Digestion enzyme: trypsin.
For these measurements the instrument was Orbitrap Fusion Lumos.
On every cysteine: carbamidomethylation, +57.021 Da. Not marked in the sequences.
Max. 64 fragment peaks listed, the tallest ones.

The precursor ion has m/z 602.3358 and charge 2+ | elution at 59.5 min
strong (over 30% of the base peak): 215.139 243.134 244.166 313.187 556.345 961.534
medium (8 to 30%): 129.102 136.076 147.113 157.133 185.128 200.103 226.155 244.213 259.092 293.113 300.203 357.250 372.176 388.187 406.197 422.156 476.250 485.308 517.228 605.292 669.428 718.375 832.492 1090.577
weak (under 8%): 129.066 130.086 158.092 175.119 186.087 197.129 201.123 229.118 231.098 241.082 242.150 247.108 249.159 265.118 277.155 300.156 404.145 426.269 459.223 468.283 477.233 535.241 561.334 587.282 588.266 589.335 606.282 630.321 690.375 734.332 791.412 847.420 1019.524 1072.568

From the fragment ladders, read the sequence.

Since the precursor at m/z 602.3358 has charge 2+, its neutral mass is 1202.657 Da.

Take water plus a proton (19.018) as the start and read the y series from the C-terminus:
y1 147.113: +128.095 = K
y2 244.166: +97.053 = P
y3 357.250: +113.084 = L/I
y4 485.308: +128.058 = Q
y5 556.345: +71.037 = A
y6 669.428: +113.083 = L/I
y7 832.492: +163.064 = Y
y8 961.534: +129.042 = E
y9 1090.577: +129.043 = E
Spacing between the final y ion and MH+: 113.09 = L/I

In the b series, reading runs from the N-terminus and begins at a proton (1.007):
b2 243.134: +242.127 = a gap, perhaps E + L/I, or K + N
b3 372.176: +129.042 = E
b4 535.241: +163.065 = Y
b? 847.420: +312.179 = unidentified residues
MH+ minus water minus the last b ion: 338.23 = unidentified residues

The peptide in the match is IEEYLAQIPK, at 1202.655 Da by calculation. Note that the steps do not separate L from I.

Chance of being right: 0.99
Marked peaks:
m/z 215.139: a(2)+
m/z 243.134: b(2)+
m/z 244.166: y(2)+
m/z 961.534: y(8)+
m/z 556.345: y(5)+
m/z 313.187: int. LAQ
m/z 669.428: y(6)+
m/z 832.492: y(7)+
m/z 136.076: immonium Y
m/z 372.176: b(3)+
m/z 1090.577: y(9)+
m/z 147.113: y(1)+
m/z 129.102: y(1)-H2O+
m/z 357.250: y(3)+
m/z 157.133: int. LA-CO
m/z 259.092: int. EE
m/z 476.250: int. YLAQ
m/z 200.103: int. AQ
m/z 406.197: int. EYL
m/z 422.156: int. EEY
m/z 388.187: int. EYL-H2O
m/z 226.155: y(2)-H2O+
m/z 185.128: int. LA
m/z 485.308: y(4)+
m/z 293.113: int. EY
m/z 517.228: b(4)-H2O+
m/z 265.118: int. EY-CO
m/z 477.233: int. EYLA
m/z 847.420: b(7)+
m/z 277.155: int. YL
m/z 242.150: int. QI
m/z 426.269: int. LAQI
m/z 130.086: y(1)-NH3+
m/z 249.159: int. YL-CO
m/z 1072.568: y(9)-H2O+
m/z 231.098: int. EE-CO
m/z 535.241: b(4)+
m/z 404.145: int. EEY-H2O
m/z 241.082: int. EE-H2O
m/z 468.283: y(4)-NH3+